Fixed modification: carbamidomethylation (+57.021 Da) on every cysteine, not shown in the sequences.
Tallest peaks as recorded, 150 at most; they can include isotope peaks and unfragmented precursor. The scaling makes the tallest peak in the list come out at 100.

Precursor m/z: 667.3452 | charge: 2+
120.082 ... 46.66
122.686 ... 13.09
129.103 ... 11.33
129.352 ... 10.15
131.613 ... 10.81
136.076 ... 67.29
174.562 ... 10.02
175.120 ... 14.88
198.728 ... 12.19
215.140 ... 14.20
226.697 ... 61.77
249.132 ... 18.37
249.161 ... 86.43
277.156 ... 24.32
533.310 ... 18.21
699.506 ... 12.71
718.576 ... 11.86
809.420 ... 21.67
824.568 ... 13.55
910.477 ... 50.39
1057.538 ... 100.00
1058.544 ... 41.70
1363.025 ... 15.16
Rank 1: YIFTM(+31.99)LSSLAR (90%)
Molecular formula: C60H96N14O18S
Calculated monoisotopic mass: 1332.6748 Da
Mass error: +0.8 ppm
Share of listed intensity explained: 69%
Cleavages seen: 5 of 10
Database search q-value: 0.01
Neutral mass: 1332.676 Da
Residues whose order the peaks leave open: Y1-I2, M5-L6, S7-A10
Assignments:
* 175.120 = y1
* 533.310 = y5
* 809.420 = y7
* 910.477 = y8
* 1057.538 = y9
* 277.156 = b2
* 249.161 = a2
* 120.082 = imm. F
* 136.076 = imm. Y
* 1058.544 = y9 13C

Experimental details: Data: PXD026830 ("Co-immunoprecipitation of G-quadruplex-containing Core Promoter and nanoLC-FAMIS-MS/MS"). Sample: Homo sapiens. The study asks how G-quadruplex structures in core promoter DNA influence transcription by identifying nuclear proteins that bind a biotin-labeled G4-forming core promoter DNA. Pull-downs with HEK293T nuclear extract were done with or without the G4-stabilizing ligand TMPyP4 (20 µM). Experimental condition: strain: HEK293T; material: nuclear extract; extract: pull-down with biotinylated G4-containing core promoter DNA; treatment: TMPyP4; dose: 20 µM. enzyme=trypsin. Measured on Orbitrap Exploris 480 (HCD).